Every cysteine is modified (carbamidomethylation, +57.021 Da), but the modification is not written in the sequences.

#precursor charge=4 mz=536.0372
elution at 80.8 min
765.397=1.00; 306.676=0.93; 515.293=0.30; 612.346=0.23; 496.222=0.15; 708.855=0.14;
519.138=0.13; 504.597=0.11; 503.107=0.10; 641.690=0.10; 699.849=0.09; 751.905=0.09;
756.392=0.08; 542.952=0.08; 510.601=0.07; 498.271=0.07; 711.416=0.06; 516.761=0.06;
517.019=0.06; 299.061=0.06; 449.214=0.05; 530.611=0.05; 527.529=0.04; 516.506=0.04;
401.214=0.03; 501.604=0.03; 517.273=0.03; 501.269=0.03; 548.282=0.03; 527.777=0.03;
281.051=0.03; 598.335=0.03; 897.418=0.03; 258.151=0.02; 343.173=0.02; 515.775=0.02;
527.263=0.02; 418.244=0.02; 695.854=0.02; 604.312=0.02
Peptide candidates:
1. SMPHLPGTPRPASSLPPGSVR: strong
Mods: none
Mass error: -0.7 ppm
Matched intensity: 70%
Bonds covered: 5 of 20
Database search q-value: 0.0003
Protein: Ensconsin (Map7, O88735)
Protein positions: 336-356
Organism: Mus musculus
Measured neutral mass: 2140.120 Da
Residues whose order the peaks leave open: S1-M2, P3-S14, G18-R21
Fragment matches:
765.397 b15^2
306.676 y6^2
515.293 y5
612.346 y6
708.855 b14^2
641.690 y19^3
699.849 b14-H2O^2
756.392 b15-H2O^2
542.952 b16^3
510.601 b15^3
498.271 y5-NH3
401.214 y4-NH3
258.151 y5^2
418.244 y4

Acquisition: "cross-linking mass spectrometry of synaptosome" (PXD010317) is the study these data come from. The sample is from Mus musculus. Sample conditions: run type: fraction series; strain: C57BL/6; material: hippocampus; extract: synaptosome fraction; treatment: DSSO cross-linking; fraction: SCX fraction 18. Digestion was done with trypsin. MS2 spectra: CID, acquired on LTQ Orbitrap Elite.